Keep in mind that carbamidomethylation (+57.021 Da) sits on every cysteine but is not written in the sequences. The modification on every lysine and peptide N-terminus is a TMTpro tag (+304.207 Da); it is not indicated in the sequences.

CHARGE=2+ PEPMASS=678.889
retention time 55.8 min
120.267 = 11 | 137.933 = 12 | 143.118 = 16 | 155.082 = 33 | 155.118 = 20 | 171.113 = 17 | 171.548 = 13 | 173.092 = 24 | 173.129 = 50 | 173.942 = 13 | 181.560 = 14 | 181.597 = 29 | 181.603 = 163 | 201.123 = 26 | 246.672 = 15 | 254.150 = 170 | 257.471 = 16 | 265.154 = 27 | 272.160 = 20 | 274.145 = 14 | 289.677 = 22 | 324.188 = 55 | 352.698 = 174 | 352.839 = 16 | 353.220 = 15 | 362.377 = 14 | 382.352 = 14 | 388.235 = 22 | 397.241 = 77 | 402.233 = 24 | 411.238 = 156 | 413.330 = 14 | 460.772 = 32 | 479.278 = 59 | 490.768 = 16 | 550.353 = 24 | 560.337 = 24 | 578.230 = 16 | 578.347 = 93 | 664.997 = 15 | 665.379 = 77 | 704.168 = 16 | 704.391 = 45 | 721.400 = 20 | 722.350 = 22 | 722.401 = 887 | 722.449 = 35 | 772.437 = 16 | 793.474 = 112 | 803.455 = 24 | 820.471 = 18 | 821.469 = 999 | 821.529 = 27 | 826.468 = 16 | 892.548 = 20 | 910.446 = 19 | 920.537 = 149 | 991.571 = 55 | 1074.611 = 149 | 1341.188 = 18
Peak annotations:
  265.15 y2
  479.28 b2
  578.35 b3
  665.38 b4
  722.40 b5
  821.47 b6
  920.54 b7
  991.57 b8
  560.34 b3-H2O
  704.39 b5-H2O
  803.46 b6-H2O
  1074.61 b9-H2O
  550.35 a3
  793.47 a6
  892.55 a7
  143.12 internal VA-CO
  155.08 internal AT-H2O
  171.11 internal VA
  173.09 internal AT
  173.13 internal TV-CO
  201.12 internal TV
  254.15 internal VAT-H2O
  272.16 internal VAT
Top hit: SSVSGVVATVF, 0.99
PTMs: only the fixed ones
Calculated monoisotopic mass: 1355.7621 Da
Share of listed intensity explained: 72%
Bonds covered: 8 of 10
Species: Mus musculus
Measured neutral mass: 1355.763 Da

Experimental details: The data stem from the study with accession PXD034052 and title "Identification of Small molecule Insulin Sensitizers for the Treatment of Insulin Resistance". In terms of species, the sample is from Mus musculus. Experimental condition: multiplex: pooled TMTpro-16plex channels of mixed experimental conditions. Proteolysis was carried out with trypsin. The instrument in this experiment was Orbitrap Eclipse; ions were fragmented by HCD.